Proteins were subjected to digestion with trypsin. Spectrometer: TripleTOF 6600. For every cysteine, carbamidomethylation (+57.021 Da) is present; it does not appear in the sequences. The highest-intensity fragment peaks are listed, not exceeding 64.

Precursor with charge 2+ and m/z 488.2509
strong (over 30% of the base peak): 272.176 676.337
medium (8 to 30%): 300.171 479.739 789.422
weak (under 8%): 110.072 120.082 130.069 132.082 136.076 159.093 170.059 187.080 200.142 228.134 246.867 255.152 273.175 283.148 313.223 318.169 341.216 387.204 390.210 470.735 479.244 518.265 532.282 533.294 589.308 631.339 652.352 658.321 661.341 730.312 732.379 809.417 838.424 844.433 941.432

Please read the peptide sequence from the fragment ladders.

Precursor at m/z 488.2509 and 2+, hence neutral mass 974.487 Da.

y-ion series, C-terminus onward, starting at 19.018 (water plus a proton):
y(n) 390.210: +371.192 = an unassigned stretch
y(n) 518.265: +128.055 = Q
y(n) 589.308: +71.043 = A
y(n) 676.337: +87.029 = S
y(n) 789.422: +113.085 = L/I
Going from the last y ion to the whole peptide (MH+): 186.07 = W

In the b series, reading runs from the N-terminus and begins at a proton (1.007):
b2 300.171: +299.164 = possibly L/I + W (order not shown)
b3 387.204: +87.033 = S

Together the steps give WLSAQ[371.192 Da], with each open stretch written as its mass. L = Leu or Ile.

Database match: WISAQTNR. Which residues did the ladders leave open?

TNR accounts for the 371.192 gap (calc. 371.192).
The peptide's calculated mass is 974.493 Da.

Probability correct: 90%
Assignments: 159.09 (immonium W), 272.18 (a2), 300.17 (b2), 387.20 (b3), 390.21 (y3), 479.24 (parent-H2O++), 479.74 (parent-NH3++), 518.27 (y4), 589.31 (y5), 658.32 (y6-H2O), 676.34 (y6), 789.42 (y7)